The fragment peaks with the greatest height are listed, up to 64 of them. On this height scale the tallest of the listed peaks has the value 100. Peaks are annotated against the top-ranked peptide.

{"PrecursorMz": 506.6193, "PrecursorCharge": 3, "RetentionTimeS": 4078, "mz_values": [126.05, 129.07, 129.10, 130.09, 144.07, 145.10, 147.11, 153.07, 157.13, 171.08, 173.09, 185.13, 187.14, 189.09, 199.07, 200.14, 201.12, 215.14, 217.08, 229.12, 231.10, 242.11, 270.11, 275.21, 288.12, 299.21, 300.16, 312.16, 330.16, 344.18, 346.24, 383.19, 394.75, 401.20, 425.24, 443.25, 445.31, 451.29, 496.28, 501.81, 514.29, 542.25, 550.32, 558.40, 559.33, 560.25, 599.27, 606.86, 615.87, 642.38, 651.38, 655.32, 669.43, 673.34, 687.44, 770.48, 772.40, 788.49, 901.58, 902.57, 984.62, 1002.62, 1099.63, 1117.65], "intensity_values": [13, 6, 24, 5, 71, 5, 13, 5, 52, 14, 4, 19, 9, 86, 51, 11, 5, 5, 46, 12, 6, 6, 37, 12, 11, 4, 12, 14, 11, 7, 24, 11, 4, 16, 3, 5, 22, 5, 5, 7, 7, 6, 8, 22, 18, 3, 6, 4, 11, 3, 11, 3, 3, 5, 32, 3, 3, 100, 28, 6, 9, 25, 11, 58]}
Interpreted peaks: {"147.11": "y1", "275.21": "y2", "346.24": "y3", "445.31": "y4", "558.40": "y5", "687.44": "y6", "788.49": "y7", "394.75": "y7^2+", "901.58": "y8", "451.29": "y8^2+", "1002.62": "y9", "501.81": "y9^2+", "1117.65": "y10", "559.33": "y10^2+", "615.87": "y11^2+", "651.38": "y12^2+", "217.08": "b2", "288.12": "b3", "401.20": "b4", "129.10": "y1-18", "130.09": "y1-17", "669.43": "y6-18", "770.48": "y7-18", "1099.63": "y10-18", "550.32": "y10-18^2+", "606.86": "y11-18^2+", "642.38": "y12-18^2+", "199.07": "b2-18", "270.11": "b3-18", "383.19": "b4-18", "599.27": "b6-18", "189.09": "a2", "145.10": "internal TA-28", "157.13": "internal AI-28", "173.09": "internal TA", "185.13": "internal AI", "187.14": "internal TL-28", "200.14": "internal AK", "201.12": "internal ID-28", "215.14": "internal TL", "229.12": "internal ID", "231.10": "internal TE", "299.21": "internal VAK", "300.16": "internal AID", "312.16": "internal IDT-18", "330.16": "internal IDT", "344.18": "internal LTE", "443.25": "internal IDTL"}
Candidate sequences: {"DTAIDTLTEIVAKK": "99%"}
Modified residues: none; Monoisotopic mass: 1516.8348 Da; Error: +0.8 ppm; Matched intensity: 85%; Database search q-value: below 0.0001; Source protein: Exportin-T (SMACR_02296, A0A8S8ZLK7); Residues: 261-274; Organism: Sordaria macrospora; Precursor neutral mass: 1516.836 Da

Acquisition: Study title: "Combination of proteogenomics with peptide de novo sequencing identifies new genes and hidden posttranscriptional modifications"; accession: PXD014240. The sample derives from Sordaria macrospora. Sample conditions: strain: R19027 (wild type); genotype: wild type; genome: PRJNA391581; material: mycelium; time: 7 days; medium: BMM liquid medium; method: trypsin digestion, pH 8. Cleavage enzyme: trypsin.